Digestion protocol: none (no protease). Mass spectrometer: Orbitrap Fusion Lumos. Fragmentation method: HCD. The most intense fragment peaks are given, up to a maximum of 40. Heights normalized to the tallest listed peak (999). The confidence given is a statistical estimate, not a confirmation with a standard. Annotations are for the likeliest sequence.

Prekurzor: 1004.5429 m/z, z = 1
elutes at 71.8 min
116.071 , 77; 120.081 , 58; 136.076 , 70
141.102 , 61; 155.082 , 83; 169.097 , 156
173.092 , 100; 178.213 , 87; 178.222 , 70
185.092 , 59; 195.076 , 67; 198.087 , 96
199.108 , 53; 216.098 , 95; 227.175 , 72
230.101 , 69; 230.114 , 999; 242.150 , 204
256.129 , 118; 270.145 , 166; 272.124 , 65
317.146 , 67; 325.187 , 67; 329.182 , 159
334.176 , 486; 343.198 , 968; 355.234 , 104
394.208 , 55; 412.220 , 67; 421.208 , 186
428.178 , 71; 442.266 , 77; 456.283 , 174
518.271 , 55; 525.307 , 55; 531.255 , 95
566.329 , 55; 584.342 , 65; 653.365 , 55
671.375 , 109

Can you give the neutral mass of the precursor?
1003.536 Da, obtained as 1 × (m/z − 1.00728).

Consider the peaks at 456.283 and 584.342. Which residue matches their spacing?
The gap is 128.059, which matches glutamine (Q), residue mass 128.059.

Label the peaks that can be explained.
imm(F): 120.081
int PA-CO: 141.102
int PA: 169.097
int SP: 185.092
int QS-H2O: 198.087
int QS: 216.098
int IL: 227.175
b2: 230.114
int QI: 242.150
int SPA: 256.129
int LQS: 329.182
y3: 334.176
b3: 343.198
int QIL: 355.234
y4: 421.208
int ILQS: 442.266
b4: 456.283
y5-H2O: 531.255
b5-H2O: 566.329
b5: 584.342
b6-H2O: 653.365
b6: 671.375

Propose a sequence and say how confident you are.
1. TQILQSPAF, 99%

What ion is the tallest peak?
The peak at m/z 230.114 is assigned to b2, which represents the first 2 residues (TQ), charge 1+.